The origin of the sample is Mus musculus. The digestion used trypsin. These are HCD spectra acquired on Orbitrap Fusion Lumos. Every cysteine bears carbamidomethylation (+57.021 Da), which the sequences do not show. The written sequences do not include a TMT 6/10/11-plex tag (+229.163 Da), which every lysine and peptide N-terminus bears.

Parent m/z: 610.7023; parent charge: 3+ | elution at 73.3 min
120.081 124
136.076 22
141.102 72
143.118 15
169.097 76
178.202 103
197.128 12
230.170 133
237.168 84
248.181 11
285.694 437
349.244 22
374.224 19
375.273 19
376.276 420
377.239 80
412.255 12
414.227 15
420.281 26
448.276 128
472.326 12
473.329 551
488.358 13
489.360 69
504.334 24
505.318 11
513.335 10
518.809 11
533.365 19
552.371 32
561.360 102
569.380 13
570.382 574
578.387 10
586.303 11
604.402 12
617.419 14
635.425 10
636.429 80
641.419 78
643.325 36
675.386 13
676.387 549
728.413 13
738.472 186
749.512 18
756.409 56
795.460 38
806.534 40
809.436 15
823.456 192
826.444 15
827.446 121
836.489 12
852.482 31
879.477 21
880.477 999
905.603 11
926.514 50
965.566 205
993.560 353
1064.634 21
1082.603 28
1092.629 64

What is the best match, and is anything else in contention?
FALDFGLVPAPPK (near certain)

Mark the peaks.
mz,ion
880.477,b6+
570.382,y3+
473.329,y2+
676.387,b4+
285.694,y3++
376.276,y1+
993.560,b7+
965.566,a7+
823.456,b5+
738.472,y5+
230.170,intact tag
448.276,b2+
120.081,immonium F
561.360,b3+
237.168,y2++
377.239,b1+
641.419,y4+
169.097,PA internal
141.102,PA-CO internal
1092.629,b8+
795.460,a5+
552.371,y3-H2O+
852.482,a6+
420.281,a2+
349.244,a1+
1064.634,a8+
533.365,a3+
197.128,VP internal

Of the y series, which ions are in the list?
y1, y2, y3, y4 and y5.

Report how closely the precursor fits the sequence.
The computed m/z is 610.7025; the error is therefore -0.3 ppm.